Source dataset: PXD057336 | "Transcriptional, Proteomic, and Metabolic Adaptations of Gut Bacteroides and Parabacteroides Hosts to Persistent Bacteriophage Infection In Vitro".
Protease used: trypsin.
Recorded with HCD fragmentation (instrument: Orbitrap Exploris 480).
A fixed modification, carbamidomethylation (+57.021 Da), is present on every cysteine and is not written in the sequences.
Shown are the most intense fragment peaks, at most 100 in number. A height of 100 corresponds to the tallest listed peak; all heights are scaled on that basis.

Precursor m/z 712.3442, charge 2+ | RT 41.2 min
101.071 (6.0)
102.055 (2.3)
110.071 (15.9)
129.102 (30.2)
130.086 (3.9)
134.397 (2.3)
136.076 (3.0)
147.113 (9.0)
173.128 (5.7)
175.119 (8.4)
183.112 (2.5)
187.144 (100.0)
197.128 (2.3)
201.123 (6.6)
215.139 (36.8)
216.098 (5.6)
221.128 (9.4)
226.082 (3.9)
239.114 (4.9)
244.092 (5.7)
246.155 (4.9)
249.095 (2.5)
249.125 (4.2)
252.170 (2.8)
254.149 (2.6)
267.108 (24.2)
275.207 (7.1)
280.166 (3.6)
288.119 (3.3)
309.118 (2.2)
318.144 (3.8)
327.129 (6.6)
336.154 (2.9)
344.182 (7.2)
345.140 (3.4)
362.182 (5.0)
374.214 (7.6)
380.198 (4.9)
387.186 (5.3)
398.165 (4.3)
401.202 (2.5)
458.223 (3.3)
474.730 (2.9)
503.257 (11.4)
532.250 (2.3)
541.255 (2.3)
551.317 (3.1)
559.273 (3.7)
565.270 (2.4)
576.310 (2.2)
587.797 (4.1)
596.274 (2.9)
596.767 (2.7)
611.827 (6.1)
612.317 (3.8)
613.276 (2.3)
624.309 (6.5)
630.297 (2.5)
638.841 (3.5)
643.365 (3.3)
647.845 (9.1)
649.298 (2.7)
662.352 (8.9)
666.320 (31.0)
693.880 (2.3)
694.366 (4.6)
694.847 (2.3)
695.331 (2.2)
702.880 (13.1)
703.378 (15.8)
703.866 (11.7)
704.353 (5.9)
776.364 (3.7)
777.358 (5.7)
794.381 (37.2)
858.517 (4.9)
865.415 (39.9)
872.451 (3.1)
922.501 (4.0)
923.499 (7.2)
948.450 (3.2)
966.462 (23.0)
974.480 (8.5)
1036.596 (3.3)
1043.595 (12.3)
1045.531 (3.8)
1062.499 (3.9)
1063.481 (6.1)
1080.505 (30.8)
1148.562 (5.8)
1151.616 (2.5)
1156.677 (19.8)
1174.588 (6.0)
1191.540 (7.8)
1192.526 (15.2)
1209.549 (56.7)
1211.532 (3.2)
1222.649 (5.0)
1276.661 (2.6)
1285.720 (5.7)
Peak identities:
m/z 101.071: imm Q
m/z 102.055: imm E
m/z 136.076: imm Y
m/z 175.119: y1
m/z 187.144: a2
m/z 197.128: b2-H2O
m/z 215.139: b2
m/z 216.098: int NT
m/z 226.082: int EN-H2O
m/z 244.092: int EN
m/z 246.155: y2
m/z 327.129: int ENT-H2O
m/z 344.182: b3
m/z 345.140: int ENT
m/z 374.214: y3
m/z 458.223: b4
m/z 474.730: y8-H2O++
m/z 503.257: y4
m/z 541.255: b5-H2O
m/z 559.273: b5
m/z 596.274: y10-H2O++
m/z 596.767: y10-NH3++
m/z 613.276: b6-NH3
m/z 649.298: y5-NH3
m/z 666.320: y5
m/z 776.364: y6-H2O
m/z 777.358: y6-NH3
m/z 794.381: y6
m/z 865.415: y7
m/z 948.450: y8-H2O
m/z 966.462: y8
m/z 1062.499: y9-H2O
m/z 1063.481: y9-NH3
m/z 1080.505: y9
m/z 1191.540: y10-H2O
m/z 1192.526: y10-NH3
m/z 1209.549: y10
Ranked matches:
1. TIENTAQYEQAR - 0.99
Modifications: none; Calculated mass: 1422.6739 Da; Mass error: -0.1 ppm; Cleavages seen: 10 of 11; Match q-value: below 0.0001; Neutral mass: 1422.674 Da; Order taken from the database: T1-I2
Likely also present: TFSIGGVHPHENK (2+), giving y1 147.113, b2 249.125, b3 336.154, y5 624.309, b7 662.352, y9 974.480, y11 1174.588